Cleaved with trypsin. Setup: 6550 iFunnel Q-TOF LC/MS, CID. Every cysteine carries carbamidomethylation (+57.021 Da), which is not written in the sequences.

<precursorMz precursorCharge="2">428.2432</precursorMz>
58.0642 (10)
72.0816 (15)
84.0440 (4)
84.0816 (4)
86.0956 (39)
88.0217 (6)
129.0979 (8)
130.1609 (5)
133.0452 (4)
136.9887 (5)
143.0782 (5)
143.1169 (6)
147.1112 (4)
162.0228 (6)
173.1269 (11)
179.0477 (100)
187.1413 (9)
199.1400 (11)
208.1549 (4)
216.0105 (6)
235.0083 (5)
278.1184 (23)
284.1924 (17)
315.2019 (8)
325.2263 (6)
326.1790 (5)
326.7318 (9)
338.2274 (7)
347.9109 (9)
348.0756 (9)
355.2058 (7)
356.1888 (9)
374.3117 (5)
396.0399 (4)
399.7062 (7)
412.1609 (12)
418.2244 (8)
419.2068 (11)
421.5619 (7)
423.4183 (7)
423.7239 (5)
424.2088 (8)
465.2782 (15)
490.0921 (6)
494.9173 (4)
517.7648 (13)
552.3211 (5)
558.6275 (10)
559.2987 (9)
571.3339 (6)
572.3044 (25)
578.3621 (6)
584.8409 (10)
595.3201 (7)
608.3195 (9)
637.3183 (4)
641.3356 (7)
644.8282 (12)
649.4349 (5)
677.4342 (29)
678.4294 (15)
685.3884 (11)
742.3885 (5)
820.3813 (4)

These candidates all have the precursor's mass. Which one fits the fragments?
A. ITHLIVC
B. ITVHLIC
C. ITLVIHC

Option A: ITHLIVC. Per candidate, the matched b and y ions number 7 for A, 4 for B and 4 for C.

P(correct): 95%
What each peak is: 179.0477 y1+; 86.0956 immonium L/I; 677.4342 b6+; 278.1184 y2+; 72.0816 immonium V; 465.2782 b4+; 187.1413 a2+; 641.3356 y5+; 578.3621 b5+; 742.3885 y6+; 649.4349 a6+